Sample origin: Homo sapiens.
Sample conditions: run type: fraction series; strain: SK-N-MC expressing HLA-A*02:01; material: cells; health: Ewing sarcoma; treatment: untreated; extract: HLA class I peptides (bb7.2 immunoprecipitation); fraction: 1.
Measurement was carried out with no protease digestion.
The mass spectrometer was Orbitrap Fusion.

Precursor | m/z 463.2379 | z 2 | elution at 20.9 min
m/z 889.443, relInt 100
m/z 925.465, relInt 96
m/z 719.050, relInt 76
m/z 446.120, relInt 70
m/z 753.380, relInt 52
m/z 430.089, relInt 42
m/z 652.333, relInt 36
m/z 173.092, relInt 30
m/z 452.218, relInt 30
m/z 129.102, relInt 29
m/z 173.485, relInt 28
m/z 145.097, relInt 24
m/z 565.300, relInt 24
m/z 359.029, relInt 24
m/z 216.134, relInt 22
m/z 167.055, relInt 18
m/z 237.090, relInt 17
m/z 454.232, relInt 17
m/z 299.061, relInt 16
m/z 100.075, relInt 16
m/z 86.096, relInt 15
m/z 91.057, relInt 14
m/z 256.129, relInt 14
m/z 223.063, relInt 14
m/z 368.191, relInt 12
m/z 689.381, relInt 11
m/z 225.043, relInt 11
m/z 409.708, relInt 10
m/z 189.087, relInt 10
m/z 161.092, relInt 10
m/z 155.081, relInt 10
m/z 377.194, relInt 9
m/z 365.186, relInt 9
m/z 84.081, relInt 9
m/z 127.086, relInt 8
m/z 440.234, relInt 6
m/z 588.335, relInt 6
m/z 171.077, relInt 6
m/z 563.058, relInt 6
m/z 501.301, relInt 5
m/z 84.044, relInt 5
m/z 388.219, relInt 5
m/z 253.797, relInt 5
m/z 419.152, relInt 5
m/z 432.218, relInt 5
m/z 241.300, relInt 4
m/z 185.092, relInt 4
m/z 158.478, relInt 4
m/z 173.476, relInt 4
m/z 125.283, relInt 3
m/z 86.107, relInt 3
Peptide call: ATTSISKM(ox)A - 99%
Modifications: oxidation on M8
Elemental formula: C37H68N10O15S
Monoisotopic mass: 924.4586 Da
Measured neutral mass: 924.461 Da
Annotation: {"84.081": "K-17 immonium", "86.096": "L/I immonium", "145.097": "a2", "155.081": "b2-18", "173.092": "b2", "237.090": "y2", "256.129": "b3-18", "365.186": "y3", "368.191": "y7-18^2+", "377.194": "y7^2+", "388.219": "y4-64", "409.708": "b8-18^2+", "452.218": "y4", "454.232": "precursor-18^2+", "501.301": "y5-64", "565.300": "y5", "588.335": "y6-64", "652.333": "y6", "689.381": "b7", "753.380": "y7", "925.465": "precursor"}